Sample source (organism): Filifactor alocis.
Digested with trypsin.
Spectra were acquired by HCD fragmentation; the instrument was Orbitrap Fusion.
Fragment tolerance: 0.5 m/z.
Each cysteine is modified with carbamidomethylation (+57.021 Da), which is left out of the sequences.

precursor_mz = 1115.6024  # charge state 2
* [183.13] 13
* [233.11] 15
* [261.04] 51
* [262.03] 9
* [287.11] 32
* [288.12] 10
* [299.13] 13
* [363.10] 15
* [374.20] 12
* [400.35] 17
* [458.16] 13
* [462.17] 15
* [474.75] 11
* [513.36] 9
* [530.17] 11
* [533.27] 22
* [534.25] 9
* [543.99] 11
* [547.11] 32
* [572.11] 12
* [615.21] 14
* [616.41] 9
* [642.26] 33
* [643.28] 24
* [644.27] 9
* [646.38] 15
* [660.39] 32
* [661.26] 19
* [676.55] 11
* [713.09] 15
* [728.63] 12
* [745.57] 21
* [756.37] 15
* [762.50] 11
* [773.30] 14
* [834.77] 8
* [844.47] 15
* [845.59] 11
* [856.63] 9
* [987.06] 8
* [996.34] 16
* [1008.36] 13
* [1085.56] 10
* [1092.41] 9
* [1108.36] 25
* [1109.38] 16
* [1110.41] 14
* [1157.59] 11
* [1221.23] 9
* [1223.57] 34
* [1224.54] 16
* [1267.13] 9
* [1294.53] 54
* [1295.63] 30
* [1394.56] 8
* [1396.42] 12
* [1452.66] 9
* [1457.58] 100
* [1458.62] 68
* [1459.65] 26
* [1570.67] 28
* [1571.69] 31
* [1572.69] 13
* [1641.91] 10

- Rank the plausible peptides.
  - IFITNAIYADTYVVIAVTDK - 99%

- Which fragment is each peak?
  363.10 [y3]; 462.17 [y4]; 533.27 [y5]; 646.38 [y6]; 844.47 [y8]; 1108.36 [y10]; 1223.57 [y11]; 1294.53 [y12]; 1457.58 [y13]; 1570.67 [y14]; 1641.91 [y15]; 261.04 [b2]; 374.20 [b3]; 660.39 [b6]; 773.30 [b7]; 572.11 [b5-17]; 642.26 [b6-18]; 756.37 [b7-17]; 233.11 [a2]; 745.57 [y7 or a7]; 534.25 [y5+i]; 1109.38 [y10+i]; 1224.54 [y11+i]; 1295.63 [y12+i]; 1458.62 [y13+i]; 1571.69 [y14+i]

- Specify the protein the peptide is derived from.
  Acyl-CoA dehydrogenase, C-terminal domain protein (HMPREF0389_00744, D6GPX1), residues 155 to 174.

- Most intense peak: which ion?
  m/z 1457.58 is y13: the last 13 residues (YADTYVVIAVTDK), charge 1+.

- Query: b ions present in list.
  b2, b3, b6 and b7.

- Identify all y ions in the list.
  y3, y4, y5, y6, y8, y10, y11, y12, y13, y14 and y15.